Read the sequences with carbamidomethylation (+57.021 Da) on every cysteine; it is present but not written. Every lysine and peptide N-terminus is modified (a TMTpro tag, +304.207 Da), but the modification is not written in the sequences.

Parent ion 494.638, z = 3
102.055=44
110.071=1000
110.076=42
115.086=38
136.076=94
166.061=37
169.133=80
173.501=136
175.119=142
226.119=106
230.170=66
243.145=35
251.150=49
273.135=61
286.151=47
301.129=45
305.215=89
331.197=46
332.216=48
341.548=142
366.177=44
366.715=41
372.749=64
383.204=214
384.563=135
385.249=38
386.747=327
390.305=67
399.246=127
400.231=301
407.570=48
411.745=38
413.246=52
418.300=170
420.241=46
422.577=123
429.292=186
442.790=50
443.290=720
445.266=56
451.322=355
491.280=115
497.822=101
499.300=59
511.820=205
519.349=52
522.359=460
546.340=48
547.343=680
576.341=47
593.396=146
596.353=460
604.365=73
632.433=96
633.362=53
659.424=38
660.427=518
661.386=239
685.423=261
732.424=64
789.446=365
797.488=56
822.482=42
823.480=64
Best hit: IEIHYAK (very high, 99%)
PTMs: only the fixed ones; Elemental formula: C57[13C]14H114N12[15N]4O17; Calculated mass: 1480.8899 Da; Explained intensity: 44%; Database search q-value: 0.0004; Protein match: Condensin complex subunit 2 (Ncaph, Q8C156); Protein positions: 621-627; Organism: Mus musculus; Stretches of unproven order: none
Ion assignments:
102.055=44 imm. E
110.071=1000 imm. H
110.076=42 none
115.086=38 none
136.076=94 imm. Y
166.061=37 none
169.133=80 none
173.501=136 none
175.119=142 none
226.119=106 none
230.170=66 none
243.145=35 none
251.150=49 internal IH
273.135=61 internal HY-CO
286.151=47 none
301.129=45 internal HY
305.215=89 cleaved tag
331.197=46 none
332.216=48 none
341.548=142 none
366.177=44 none
366.715=41 none
372.749=64 none
383.204=214 none
384.563=135 none
385.249=38 none
386.747=327 none
390.305=67 a1
399.246=127 b4++
400.231=301 none
407.570=48 none
411.745=38 y4++
413.246=52 none
418.300=170 b1
420.241=46 none
422.577=123 none
429.292=186 none
442.790=50 none
443.290=720 none
445.266=56 none
451.322=355 y1
491.280=115 none
497.822=101 none
499.300=59 none
511.820=205 none
519.349=52 a2
522.359=460 y2
546.340=48 none
547.343=680 b2
576.341=47 none
593.396=146 none
596.353=460 none
604.365=73 none
632.433=96 a3
633.362=53 none
659.424=38 none
660.427=518 b3
661.386=239 none
685.423=261 y3
732.424=64 none
789.446=365 none
797.488=56 b4
822.482=42 y4
823.480=64 none

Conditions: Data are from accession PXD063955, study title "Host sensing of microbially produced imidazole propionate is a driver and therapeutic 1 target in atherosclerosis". The sample analysed here came from Mus musculus. Proteolysis: trypsin. Which instrument and fragmentation? Orbitrap Fusion and HCD.